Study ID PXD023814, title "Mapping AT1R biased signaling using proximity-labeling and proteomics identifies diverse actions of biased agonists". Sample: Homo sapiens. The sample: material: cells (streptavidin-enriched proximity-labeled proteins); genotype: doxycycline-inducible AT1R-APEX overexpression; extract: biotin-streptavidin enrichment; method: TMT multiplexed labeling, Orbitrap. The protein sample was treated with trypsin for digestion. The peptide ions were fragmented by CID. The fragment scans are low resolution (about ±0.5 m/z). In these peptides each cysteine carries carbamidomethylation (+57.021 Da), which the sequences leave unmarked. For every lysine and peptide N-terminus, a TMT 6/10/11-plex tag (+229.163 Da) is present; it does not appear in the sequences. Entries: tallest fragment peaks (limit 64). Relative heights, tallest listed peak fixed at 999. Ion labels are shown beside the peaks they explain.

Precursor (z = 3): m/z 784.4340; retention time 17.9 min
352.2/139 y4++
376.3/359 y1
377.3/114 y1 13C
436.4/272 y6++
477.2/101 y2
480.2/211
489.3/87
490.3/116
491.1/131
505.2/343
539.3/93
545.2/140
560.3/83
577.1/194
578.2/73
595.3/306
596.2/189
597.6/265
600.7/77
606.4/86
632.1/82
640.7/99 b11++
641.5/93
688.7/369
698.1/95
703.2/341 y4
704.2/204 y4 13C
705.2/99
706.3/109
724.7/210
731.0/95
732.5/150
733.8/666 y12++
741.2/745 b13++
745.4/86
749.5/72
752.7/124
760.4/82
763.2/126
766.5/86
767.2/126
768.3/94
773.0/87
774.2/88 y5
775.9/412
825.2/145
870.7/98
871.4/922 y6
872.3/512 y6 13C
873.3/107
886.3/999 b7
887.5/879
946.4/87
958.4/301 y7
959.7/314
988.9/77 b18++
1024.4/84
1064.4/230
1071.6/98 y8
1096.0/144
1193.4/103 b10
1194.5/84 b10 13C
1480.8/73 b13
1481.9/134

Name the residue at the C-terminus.
K, lysine.

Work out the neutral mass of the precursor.
The value is 2350.280 Da, the product of (m/z − 1.00728) and 3.

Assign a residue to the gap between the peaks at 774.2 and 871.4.
It works out to 97.2, which fits proline (P) (residue mass 97.1).

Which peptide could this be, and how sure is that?
1) ADSGPTQPPLSLSPAPETK [99%]

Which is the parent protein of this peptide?
Protein transport protein Sec16A (SEC16A, O15027), residues 2071 to 2089.

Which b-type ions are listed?
b7, b10, b11, b13 and b18.